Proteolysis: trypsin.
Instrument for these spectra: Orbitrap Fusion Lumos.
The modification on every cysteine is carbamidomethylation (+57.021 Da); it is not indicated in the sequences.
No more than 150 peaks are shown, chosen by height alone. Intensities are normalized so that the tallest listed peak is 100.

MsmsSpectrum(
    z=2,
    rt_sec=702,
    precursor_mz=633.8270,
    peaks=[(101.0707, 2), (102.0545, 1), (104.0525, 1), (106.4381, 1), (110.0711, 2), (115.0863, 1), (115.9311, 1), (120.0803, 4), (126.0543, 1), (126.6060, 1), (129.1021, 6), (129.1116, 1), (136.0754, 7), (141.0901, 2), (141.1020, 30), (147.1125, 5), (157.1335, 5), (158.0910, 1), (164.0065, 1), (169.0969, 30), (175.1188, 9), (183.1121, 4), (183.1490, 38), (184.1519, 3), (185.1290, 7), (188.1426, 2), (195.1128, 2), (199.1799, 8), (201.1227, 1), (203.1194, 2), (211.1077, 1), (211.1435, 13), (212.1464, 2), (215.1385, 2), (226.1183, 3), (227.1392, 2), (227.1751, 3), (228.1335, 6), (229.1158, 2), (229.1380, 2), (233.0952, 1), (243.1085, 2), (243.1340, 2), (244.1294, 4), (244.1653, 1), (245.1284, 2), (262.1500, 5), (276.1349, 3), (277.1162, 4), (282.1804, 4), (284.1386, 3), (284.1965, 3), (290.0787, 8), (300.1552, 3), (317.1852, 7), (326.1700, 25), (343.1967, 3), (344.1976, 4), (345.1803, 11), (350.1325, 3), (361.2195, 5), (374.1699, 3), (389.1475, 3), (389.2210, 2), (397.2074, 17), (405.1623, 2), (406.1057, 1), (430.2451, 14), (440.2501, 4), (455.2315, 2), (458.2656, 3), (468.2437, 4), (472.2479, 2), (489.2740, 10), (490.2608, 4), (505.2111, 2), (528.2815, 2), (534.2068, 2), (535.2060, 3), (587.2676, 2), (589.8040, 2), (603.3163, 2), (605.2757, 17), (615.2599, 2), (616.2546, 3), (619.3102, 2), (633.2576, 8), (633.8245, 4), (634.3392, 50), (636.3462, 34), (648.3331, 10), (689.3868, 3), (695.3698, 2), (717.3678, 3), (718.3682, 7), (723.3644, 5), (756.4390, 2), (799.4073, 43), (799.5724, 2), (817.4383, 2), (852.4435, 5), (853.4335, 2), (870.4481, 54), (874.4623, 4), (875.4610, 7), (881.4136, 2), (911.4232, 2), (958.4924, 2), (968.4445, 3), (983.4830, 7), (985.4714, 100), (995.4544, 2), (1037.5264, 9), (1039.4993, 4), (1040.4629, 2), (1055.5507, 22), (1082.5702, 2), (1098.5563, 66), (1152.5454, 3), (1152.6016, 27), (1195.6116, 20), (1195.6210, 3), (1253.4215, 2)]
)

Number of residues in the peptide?
11 residues in total.

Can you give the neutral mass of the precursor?
M = (m/z − 1.00728) × 2 = 1265.639 Da.

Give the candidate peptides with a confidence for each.
APLDAYFQVSR
P(correct): 0.99

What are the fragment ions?
mz,ion
101.07,immonium Q
120.08,immonium F
129.11,immonium R
136.08,immonium Y
141.10,a2
158.09,y1-NH3
169.10,b2
175.12,y1
183.15,internal PL-CO
184.15,internal PL-CO isotope
201.12,internal LD-CO
211.14,internal PL
212.15,internal PL isotope
228.13,internal QV
229.12,internal LD
229.14,internal QV isotope
262.15,y2
276.13,internal FQ
282.18,b3
300.16,internal LDA
326.17,internal PLD
350.13,internal DAY
361.22,y3
397.21,b4
440.25,a5
468.24,b5
472.25,y4-NH3
489.27,y4
633.82,p 2+
636.35,y5
799.41,y6
870.45,y7
968.44,y8-NH3
985.47,y8
1098.56,y9
1195.61,y10

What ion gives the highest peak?
m/z 985.4714 represents y8, namely the last 8 residues (DAYFQVSR), charge 1+.

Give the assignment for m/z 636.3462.
That peak, m/z 636.3462, is y5: the last 5 residues (FQVSR), charge 1+.